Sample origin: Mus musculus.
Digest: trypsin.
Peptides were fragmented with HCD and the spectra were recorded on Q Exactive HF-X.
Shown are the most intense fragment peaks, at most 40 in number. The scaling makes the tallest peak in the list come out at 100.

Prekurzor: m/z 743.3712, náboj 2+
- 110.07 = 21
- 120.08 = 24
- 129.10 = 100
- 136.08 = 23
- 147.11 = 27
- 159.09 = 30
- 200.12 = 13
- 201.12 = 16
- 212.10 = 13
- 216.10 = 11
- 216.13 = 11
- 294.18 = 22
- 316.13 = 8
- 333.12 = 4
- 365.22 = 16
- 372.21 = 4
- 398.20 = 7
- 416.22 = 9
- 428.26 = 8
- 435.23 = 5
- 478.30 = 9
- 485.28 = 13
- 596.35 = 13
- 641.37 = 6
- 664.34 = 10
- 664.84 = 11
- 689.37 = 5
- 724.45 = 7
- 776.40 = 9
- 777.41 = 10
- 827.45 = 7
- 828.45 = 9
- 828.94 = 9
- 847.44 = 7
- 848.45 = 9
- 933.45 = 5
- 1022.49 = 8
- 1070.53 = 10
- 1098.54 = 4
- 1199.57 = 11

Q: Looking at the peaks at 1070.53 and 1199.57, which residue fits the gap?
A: A difference of 129.04 is observed; it matches glutamate (E), residue mass 129.04.

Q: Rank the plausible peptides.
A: ASKENEWYLAFK
Certainty: 0.99

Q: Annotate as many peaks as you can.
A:
* 120.08 = imm(F)
* 129.10 = y1-H2O
* 136.08 = imm(Y)
* 147.11 = y1
* 159.09 = imm(W)
* 294.18 = y2
* 365.22 = y3
* 398.20 = b4-H2O
* 416.22 = b4
* 478.30 = y4
* 664.34 = y10++
* 664.84 = y10++ iso1
* 827.45 = y6
* 1070.53 = y8
* 1199.57 = y9

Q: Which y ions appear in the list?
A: y1, y2, y3, y4, y6, y8, y9 and y10.

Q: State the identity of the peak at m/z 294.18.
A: That's y2 at m/z 294.18, in other words the last 2 residues (FK), charge 1+.

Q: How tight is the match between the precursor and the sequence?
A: The expected m/z is 743.3723, making the error -1.4 ppm.

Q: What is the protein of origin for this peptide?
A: DNA mismatch repair protein Msh2 (Msh2, P43247), residues 111 to 122.